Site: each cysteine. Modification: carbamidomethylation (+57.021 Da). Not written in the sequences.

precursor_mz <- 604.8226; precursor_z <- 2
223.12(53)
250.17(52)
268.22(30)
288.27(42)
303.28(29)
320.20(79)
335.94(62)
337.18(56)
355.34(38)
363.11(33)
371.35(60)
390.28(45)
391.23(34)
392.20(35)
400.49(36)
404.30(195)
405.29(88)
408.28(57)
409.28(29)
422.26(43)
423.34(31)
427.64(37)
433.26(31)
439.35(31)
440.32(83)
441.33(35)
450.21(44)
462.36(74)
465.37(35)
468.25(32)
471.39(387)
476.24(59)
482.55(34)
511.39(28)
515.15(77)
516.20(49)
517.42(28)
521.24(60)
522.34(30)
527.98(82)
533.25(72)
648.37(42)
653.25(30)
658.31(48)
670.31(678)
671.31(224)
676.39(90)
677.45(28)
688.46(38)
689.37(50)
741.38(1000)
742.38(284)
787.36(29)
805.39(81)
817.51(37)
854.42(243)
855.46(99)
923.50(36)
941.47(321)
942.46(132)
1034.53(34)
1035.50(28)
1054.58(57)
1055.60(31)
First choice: GPLSIAHETQR - confident
PTMs: none
Chemical formula: C51H85N17O17
Monoisotopic mass: 1207.6309 Da
Protein: 4,5-DOPA dioxygenase extradiol (B9G79_13580, A0A1Z3NAQ5)
Residues: 82-92
Species: Bdellovibrio bacteriovorus
Neutral mass: 1207.631 Da
Residues the ladder does not order: G1-P2
Fragment matches: {"b3-H2O": 250.17, "b3": 268.22, "y2": 303.28, "y3": 404.30, "a5": 440.32, "b5-H2O": 450.21, "b5": 468.25, "y8(2+)": 471.39, "b6-H2O": 521.24, "y9(2+)": 527.98, "y4": 533.25, "a7": 648.37, "y5-NH3": 653.25, "b7-H2O": 658.31, "y5": 670.31, "y5 M+1": 671.31, "b7": 676.39, "b7 M+1": 677.45, "y6": 741.38, "y6 M+1": 742.38, "b8-H2O": 787.36, "b8": 805.39, "y7": 854.42, "y7 M+1": 855.46, "y8-H2O": 923.50, "y8": 941.47, "y8 M+1": 942.46, "b10": 1034.53, "b10 M+1": 1035.50, "y9": 1054.58, "y9 M+1": 1055.60}

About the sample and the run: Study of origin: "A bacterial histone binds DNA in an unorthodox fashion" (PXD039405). Recorded for this sample: organism: Bdellovibrio bacteriovorus; material: cells; extract: sucrose gradient top fraction (soluble cytosolic proteins); method: LTQ Orbitrap Velos, CID, 120 min stepped gradient. Digestion enzyme: trypsin. Fragmentation: CID. Fragment masses are of low resolution, good to about 0.5 m/z.